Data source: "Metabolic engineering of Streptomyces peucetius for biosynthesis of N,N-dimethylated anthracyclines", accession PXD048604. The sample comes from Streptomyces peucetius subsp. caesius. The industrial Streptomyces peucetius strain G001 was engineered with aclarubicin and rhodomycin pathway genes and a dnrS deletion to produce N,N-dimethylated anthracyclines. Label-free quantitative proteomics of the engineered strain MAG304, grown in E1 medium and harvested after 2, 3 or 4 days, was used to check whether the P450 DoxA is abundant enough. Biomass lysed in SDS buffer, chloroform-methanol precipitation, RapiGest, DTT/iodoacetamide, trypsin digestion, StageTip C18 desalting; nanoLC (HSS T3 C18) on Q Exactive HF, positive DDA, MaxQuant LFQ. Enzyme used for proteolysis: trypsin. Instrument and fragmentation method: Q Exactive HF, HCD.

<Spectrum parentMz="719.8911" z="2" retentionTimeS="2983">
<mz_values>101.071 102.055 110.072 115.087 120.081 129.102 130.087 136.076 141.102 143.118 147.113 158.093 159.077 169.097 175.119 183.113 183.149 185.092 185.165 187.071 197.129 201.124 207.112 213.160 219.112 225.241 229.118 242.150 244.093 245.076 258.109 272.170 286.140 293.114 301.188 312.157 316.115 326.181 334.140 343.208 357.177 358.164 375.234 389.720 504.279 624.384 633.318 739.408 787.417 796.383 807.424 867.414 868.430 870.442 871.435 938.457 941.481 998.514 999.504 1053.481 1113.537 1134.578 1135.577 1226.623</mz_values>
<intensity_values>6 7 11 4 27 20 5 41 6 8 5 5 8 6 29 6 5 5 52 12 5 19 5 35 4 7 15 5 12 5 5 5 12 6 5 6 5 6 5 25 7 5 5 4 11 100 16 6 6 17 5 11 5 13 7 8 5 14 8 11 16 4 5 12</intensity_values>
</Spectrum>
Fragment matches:
y1 +R 175.119
y3 +PA 343.208
y6 +PAL 624.384
y7 +D 739.408
y8 +M 870.442
y9 +A 941.481
y10 +G 998.514
y11 +D 1113.537
y12 +L 1226.623
b2 +LV 213.160
y1-NH3 158.093
y3-NH3 326.181
a2 185.165
internal-PA-CO 141.102
internal-PA 169.097
internal-LD-CO 201.124
internal-LD 229.118
internal-DGA 244.093
internal-LDG 286.140
internal-LDGA 357.177
What it could be:
* LVLDGAMDPALPAR	99%
PTMs: none
Formula: C63H107N17O19S
Monoisotopic mass: 1437.7650 Da
Error: +1.8 ppm
Bonds covered: 9 of 13
Protein match: Alpha/beta hydrolase (OGH68_20205, A0ABY6I986)
Taxon: Streptomyces peucetius